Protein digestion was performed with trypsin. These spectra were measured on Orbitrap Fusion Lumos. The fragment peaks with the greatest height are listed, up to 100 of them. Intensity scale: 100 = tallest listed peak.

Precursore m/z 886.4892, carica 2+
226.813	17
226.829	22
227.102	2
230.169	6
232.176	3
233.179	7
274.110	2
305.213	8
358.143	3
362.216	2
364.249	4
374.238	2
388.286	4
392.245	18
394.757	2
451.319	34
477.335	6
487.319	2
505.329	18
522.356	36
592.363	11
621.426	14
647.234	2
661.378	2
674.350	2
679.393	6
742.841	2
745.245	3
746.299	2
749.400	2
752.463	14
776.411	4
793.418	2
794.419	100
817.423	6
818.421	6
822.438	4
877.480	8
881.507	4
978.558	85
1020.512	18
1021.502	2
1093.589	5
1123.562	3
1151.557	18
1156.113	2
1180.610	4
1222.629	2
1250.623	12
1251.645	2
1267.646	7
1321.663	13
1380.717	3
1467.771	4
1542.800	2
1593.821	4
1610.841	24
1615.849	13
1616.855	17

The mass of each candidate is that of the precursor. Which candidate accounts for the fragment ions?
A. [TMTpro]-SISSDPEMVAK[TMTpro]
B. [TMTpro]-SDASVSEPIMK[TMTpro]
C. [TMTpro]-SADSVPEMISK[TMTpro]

A, that is, [TMTpro]-SISSDPEMVAK[TMTpro].

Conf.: 0.99
Peak labels:
227.102 internal-PE
305.213 intact tag
358.143 internal-PEM
364.249 a1
392.245 b1
451.319 y1
477.335 a2
487.319 b2-H2O
505.329 b2
522.356 y2
592.363 b3
621.426 y3
661.378 b4-H2O
679.393 b4
752.463 y4
776.411 b5-H2O
794.419 b5
877.480 p-H2O 2+
881.507 y5
978.558 y6
1020.512 b7
1093.589 y7
1123.562 a8
1151.557 b8
1180.610 y8
1222.629 a9
1250.623 b9
1267.646 y9
1321.663 b10